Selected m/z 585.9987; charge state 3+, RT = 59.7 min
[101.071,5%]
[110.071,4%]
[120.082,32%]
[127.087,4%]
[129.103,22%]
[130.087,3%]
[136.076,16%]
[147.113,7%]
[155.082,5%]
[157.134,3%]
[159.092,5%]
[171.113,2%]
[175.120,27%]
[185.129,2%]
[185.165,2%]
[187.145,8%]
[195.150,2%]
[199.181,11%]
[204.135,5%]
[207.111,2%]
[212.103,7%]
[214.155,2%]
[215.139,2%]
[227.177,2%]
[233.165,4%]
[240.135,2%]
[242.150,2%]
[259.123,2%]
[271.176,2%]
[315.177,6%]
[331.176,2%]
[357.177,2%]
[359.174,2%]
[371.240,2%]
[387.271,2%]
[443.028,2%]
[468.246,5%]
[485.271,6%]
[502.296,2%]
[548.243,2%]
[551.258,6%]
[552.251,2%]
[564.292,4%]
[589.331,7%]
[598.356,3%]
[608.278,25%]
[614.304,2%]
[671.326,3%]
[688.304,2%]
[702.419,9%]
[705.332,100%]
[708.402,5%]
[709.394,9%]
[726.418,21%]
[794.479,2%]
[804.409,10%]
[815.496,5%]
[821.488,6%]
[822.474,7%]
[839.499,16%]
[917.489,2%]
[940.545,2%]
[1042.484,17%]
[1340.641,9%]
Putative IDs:
1. QLKDVAAIIVPGGFGDR	secure
Modifications: none
Chemical formula: C79H130N22O23
Explained intensity: 65%
Cleavages seen: 9 of 16
From protein: CTP synthase (pyrG, A0A0B7GX09)
Residues: 344-360
Measured neutral mass: 1754.974 Da
Order not shown by the fragments: Q1-L2, K3-D4, V5-A7, G13-D16
Peak labels: {"175.120": "y1", "551.258": "y5", "608.278": "y6", "705.332": "y7", "804.409": "y8", "917.489": "y9", "242.150": "b2", "485.271": "b4", "726.418": "b7", "839.499": "b8", "688.304": "y7-NH3", "468.246": "b4-NH3", "708.402": "b7-H2O", "709.394": "b7-NH3", "821.488": "b8-H2O", "822.474": "b8-NH3", "101.071": "a1", "214.155": "a2", "127.087": "internal-PG-CO", "155.082": "internal-PG", "157.134": "internal-AI-CO", "171.113": "internal-VA", "185.129": "internal-AI", "199.181": "internal-II-CO", "212.103": "internal-PGG", "227.177": "internal-II", "357.177": "internal-DVAA", "359.174": "internal-PGGF", "120.082": "immonium F"}

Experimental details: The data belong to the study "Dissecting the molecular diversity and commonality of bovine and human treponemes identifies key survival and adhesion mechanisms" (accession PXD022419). Conditions of this sample: material: cell pellet. Proteolysis: trypsin. Note that the instrument was Q Exactive.